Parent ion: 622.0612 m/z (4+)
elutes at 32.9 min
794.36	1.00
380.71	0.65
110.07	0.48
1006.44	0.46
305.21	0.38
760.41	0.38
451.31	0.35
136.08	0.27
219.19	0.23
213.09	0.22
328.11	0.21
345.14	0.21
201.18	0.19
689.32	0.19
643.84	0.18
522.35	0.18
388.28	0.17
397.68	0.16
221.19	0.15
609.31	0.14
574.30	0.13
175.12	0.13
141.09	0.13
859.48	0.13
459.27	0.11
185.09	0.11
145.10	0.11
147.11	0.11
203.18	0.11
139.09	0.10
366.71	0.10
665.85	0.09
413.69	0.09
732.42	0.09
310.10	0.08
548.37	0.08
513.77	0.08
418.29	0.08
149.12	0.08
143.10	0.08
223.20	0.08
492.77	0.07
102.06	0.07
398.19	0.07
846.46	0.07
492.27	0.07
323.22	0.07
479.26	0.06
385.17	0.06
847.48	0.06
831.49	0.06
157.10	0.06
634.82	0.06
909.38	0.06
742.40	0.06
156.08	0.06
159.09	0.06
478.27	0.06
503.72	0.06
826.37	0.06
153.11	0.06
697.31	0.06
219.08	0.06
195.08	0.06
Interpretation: (itraq8)-LEGQNHYALVTEHN(deam)DLGGGR
Match probability: 99%
Other contenders: none close
Elemental formula: C99[13C]7H165N32[15N]O36; Calculated mass: 2484.2300 Da; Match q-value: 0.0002; Source protein: F-actin-capping protein subunit alpha (C7M84_018829, A0A3R7QCH9); Position in protein: 68-87; Protein's organism: Penaeus vannamei; Observed mass: 2484.216 Da
Ion assignments:
794.36	1.00 "?"
380.71	0.65 "?"
110.07	0.48 "imm H"
1006.44	0.46 "?"
305.21	0.38 "?"
760.41	0.38 "?"
451.31	0.35 "?"
136.08	0.27 "imm Y"
219.19	0.23 "?"
213.09	0.22 "?"
328.11	0.21 "?"
345.14	0.21 "?"
201.18	0.19 "?"
689.32	0.19 "y7"
643.84	0.18 "?"
522.35	0.18 "?"
388.28	0.17 "?"
397.68	0.16 "?"
221.19	0.15 "?"
609.31	0.14 "b8++"
574.30	0.13 "y6"
175.12	0.13 "y1"
141.09	0.13 "?"
859.48	0.13 "?"
459.27	0.11 "y5"
185.09	0.11 "?"
145.10	0.11 "?"
147.11	0.11 "?"
203.18	0.11 "?"
139.09	0.10 "?"
366.71	0.10 "?"
665.85	0.09 "b9++"
413.69	0.09 "y8++"
732.42	0.09 "b4"
310.10	0.08 "?"
548.37	0.08 "?"
513.77	0.08 "?"
418.29	0.08 "b1"
149.12	0.08 "?"
143.10	0.08 "?"
223.20	0.08 "?"
492.77	0.07 "?"
102.06	0.07 "imm E"
398.19	0.07 "?"
846.46	0.07 "b5"
492.27	0.07 "b6++"
323.22	0.07 "?"
479.26	0.06 "?"
385.17	0.06 "?"
847.48	0.06 "?"
831.49	0.06 "?"
157.10	0.06 "?"
634.82	0.06 "y12++"
909.38	0.06 "?"
742.40	0.06 "?"
156.08	0.06 "?"
159.09	0.06 "?"
478.27	0.06 "?"
503.72	0.06 "?"
826.37	0.06 "y8"
153.11	0.06 "?"
697.31	0.06 "?"
219.08	0.06 "?"
195.08	0.06 "?"

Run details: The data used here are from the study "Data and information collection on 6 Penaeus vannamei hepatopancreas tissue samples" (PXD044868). This sample is of Penaeus vannamei origin. The sample: material: hepatopancreas; treatment: white spot syndrome virus infection; time: 12 h post infection. The protease here was trypsin. Recorded on Q Exactive HF.